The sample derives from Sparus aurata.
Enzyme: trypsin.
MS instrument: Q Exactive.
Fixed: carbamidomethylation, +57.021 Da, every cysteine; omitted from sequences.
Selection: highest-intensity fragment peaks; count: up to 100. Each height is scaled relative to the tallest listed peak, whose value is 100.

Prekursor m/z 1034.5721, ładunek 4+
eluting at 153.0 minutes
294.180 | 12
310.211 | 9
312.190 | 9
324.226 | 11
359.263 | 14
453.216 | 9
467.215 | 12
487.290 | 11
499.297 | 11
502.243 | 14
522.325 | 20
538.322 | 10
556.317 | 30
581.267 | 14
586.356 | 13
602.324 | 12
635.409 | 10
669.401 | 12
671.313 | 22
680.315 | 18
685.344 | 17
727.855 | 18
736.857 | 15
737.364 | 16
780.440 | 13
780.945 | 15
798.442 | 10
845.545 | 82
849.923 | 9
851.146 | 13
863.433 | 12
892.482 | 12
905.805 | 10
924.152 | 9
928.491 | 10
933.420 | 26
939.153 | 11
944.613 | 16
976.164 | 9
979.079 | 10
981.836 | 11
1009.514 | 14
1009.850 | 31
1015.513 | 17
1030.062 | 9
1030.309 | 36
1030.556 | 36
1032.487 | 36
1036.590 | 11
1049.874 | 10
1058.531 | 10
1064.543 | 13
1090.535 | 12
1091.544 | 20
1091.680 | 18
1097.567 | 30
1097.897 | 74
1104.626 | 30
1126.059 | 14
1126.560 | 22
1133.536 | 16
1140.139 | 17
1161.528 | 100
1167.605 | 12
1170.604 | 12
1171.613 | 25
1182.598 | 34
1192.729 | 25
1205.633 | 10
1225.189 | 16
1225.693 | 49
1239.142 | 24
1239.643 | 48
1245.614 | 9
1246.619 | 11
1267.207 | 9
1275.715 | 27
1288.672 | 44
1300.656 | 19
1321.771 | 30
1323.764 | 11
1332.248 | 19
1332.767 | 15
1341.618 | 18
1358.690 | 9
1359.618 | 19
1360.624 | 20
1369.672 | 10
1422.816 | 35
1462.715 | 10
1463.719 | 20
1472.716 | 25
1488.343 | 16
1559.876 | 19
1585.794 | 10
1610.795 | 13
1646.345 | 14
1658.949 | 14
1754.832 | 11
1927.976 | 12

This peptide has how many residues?
It has 37 residues.

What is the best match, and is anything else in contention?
{"VMDRPGNYVEPTIITGLAHDALIVHTETFVPILYVLK": "90%"}

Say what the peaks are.
1161.528: b10, 845.545: y7, 1097.897: b30 3+ 13C, 1239.643: b23 2+ 13C, 1288.672: b24 2+, 1030.556: parent-NH3 4+ 13C, 1032.487: b9, 1030.309: parent-NH3 4+, 1422.816: y12, 1182.598: b22 2+, 1321.771: y11, 1097.567: b30 3+, 1104.626: y19 2+, 1275.715: y23 2+, 933.420: b8, 1472.716: b13, 1192.729: y10, 1239.142: b23 2+, 671.313: b12-H2O 2+, 1126.560: b21 2+ 13C, 1360.624: b12 13C, 522.325: y4, 1359.618: b12, 1559.876: y13, 1332.248: y24 2+, 727.855: b13-H2O 2+, 680.315: b12 2+, 1091.680: y9, 1341.618: b12-H2O, 1015.513: b28 3+, 1140.139: y20 2+, 944.613: y8, 737.364: b13 2+ 13C, 1133.536: a10, 1225.189: y22 2+, 736.857: b13 2+, 780.945: y13 2+ 13C, 581.267: b10 2+, 1658.949: y14, 359.263: y3, 1126.059: b21 2+, 502.243: b4, 586.356: internal PILYV, 1064.543: b29 3+, 780.440: y13 2+, 467.215: b8 2+, 863.433: b16-H2O 2+, 1090.535: b20 2+, 1927.976: b18, 294.180: internal PTI-H2O, 1167.605: b32 3+, 981.836: b27 3+, 487.290: internal PILY, 324.226: internal PIL, 1585.794: b14, 635.409: y5, 312.190: internal PTI, 310.211: internal VPI, 1267.207: y23-NH3 2+, 1030.062: parent-H2O 4+

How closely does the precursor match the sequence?
Theoretical m/z 1034.5630; mass error +8.8 ppm.

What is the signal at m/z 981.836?
The ion b27 3+ gives the peak at m/z 981.836; it corresponds to the first 27 residues (VMDRPGNYVEPTIITGLAHDALIVHTE), charge 3+.

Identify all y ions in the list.
y3, y4, y5, y7, y8, y9, y10, y11, y12, y13, y14, y19, y20, y22, y23 and y24.

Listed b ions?
b4, b8, b9, b10, b12, b13, b14, b18, b20, b21, b22, b23, b24, b27, b28, b29, b30 and b32.